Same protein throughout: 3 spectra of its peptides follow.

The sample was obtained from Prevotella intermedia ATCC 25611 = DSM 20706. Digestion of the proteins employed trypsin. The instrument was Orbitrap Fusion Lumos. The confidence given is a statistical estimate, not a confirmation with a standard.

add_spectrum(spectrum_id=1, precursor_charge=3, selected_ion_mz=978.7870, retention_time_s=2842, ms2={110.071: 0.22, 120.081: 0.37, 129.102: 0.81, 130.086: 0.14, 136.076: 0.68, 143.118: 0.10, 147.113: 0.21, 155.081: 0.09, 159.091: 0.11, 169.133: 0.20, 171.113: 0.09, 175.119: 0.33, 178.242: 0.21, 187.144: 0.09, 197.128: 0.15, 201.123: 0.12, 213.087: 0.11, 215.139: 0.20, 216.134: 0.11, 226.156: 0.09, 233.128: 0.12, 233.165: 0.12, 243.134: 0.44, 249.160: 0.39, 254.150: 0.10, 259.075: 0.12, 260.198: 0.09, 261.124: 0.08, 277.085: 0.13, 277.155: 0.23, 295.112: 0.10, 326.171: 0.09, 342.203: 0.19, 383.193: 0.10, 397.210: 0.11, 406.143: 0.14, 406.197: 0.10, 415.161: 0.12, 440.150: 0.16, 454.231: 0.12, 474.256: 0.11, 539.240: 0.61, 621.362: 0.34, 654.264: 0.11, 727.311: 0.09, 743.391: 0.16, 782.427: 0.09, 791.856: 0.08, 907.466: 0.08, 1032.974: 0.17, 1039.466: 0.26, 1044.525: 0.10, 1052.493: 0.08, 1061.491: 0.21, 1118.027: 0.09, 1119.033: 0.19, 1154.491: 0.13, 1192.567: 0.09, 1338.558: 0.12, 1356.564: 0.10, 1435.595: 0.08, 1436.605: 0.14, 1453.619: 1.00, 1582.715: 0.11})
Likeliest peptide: LYEM(ox)FLGPVEASKPW(ox)DTNGIDGC(cam)FR
ID confidence: 0.90
Could also be: nothing close
Matched peaks:
- F immonium, 120.081
- Y immonium, 136.076
- LG-CO internal, 143.118
- GP internal, 155.081
- W immonium, 159.091
- PV-CO internal, 169.133
- LG internal, 171.113
- y1, 175.119
- PV internal, 197.128
- SK internal, 216.134
- KP internal, 226.156
- a2, 249.160
- GPV internal, 254.150
- EM(ox)-H2O internal, 259.075
- EM(ox) internal, 277.085
- b2, 277.155
- M(ox)F internal, 295.112
- PVE internal, 326.171
- GPVE internal, 383.193
- PVEA internal, 397.210
- b3, 406.197
- PW(ox)D internal, 415.161
- YEM(ox) internal, 440.150
- y4, 539.240
- y5, 654.264
- y12++, 727.311
- y18++, 1032.974
- y9, 1039.466
- y19++, 1061.491
- y20++, 1118.027
- y10, 1154.491
- y11-H2O, 1338.558
- y11, 1356.564
- y12-H2O, 1435.595
- y12-H2O isotope, 1436.605
- y12, 1453.619

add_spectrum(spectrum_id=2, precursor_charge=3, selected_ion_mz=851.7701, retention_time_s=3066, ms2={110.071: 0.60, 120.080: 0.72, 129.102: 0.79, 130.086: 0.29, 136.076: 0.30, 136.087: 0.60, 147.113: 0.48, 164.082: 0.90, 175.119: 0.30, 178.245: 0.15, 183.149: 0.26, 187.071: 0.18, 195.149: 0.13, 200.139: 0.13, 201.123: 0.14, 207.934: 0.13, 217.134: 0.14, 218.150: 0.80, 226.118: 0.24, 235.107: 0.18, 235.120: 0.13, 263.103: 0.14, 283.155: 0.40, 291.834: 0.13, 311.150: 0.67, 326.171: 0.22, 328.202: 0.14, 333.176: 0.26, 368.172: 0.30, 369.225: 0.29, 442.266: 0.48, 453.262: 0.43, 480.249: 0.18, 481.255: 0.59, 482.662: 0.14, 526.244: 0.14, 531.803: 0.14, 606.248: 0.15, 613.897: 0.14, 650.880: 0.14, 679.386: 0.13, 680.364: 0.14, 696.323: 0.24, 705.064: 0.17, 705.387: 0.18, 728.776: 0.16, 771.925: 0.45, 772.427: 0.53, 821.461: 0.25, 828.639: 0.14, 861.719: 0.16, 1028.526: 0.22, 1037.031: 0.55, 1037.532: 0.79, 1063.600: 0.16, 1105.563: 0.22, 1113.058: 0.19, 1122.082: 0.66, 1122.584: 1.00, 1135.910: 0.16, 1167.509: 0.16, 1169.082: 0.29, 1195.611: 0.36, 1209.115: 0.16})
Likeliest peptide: (+26)-HFGLPIRPLIEGADVSEESFDAK
ID confidence: 0.85
Could also be: nothing close
Matched peaks:
- H immonium, 110.071
- F immonium, 120.080
- y1-H2O, 129.102
- y1-NH3, 130.086
- a1, 136.087
- y1, 147.113
- b1, 164.082
- EG internal, 187.071
- y2-H2O, 200.139
- y2-NH3, 201.123
- y2, 218.150
- SF internal, 235.107
- FD internal, 263.103
- a2, 283.155
- b2, 311.150
- y3, 333.176
- b3, 368.172
- a4, 453.262
- y4, 480.249
- b4, 481.255
- y6, 696.323
- b14++, 771.925
- b14++ isotope, 772.427
- b15++, 821.461
- b19-H2O++, 1028.526
- y19++, 1037.031
- b19++, 1037.532
- y21++, 1122.082
- y21++ isotope, 1122.584
- y22++, 1195.611

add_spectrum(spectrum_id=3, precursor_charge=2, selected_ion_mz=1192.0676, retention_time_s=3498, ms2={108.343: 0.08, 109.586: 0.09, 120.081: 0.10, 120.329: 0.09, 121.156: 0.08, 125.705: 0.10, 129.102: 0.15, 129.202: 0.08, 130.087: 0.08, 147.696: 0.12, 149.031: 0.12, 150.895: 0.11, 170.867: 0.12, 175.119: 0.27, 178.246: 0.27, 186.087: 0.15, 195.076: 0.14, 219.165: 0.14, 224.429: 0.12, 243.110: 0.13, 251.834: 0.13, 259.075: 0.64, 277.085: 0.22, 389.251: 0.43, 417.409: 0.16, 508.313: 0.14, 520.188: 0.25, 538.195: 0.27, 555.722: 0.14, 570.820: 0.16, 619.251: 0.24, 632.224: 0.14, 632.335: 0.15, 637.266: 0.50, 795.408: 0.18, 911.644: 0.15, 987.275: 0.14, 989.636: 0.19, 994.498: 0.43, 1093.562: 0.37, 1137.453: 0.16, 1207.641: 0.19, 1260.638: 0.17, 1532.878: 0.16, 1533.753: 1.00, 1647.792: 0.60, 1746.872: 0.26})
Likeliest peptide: (ac)-SM(ox)FNVVNPDDIVAQYGADTLR
ID confidence: 0.85
Could also be: nothing close
Matched peaks:
- F immonium, 120.081
- y1, 175.119
- b2-H2O, 259.075
- b2, 277.085
- y3, 389.251
- b4-H2O, 520.188
- b4, 538.195
- b5-H2O, 619.251
- y6, 632.335
- b5, 637.266
- y7, 795.408
- y9, 994.498
- y10, 1093.562
- y14, 1533.753
- y15, 1647.792
- y16, 1746.872

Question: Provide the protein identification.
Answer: Leucine--tRNA ligase (leuS, A0A2M8MBA4).

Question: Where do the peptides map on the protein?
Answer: HFGLPIRPLIEGADVSEESFDAK (413-435), SMFNVVNPDDIVAQYGADTLR (731-751), LYEMFLGPVEASKPWDTNGIDGCFR (752-776).

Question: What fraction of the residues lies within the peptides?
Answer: Of 949 residues, they cover 69 (7%).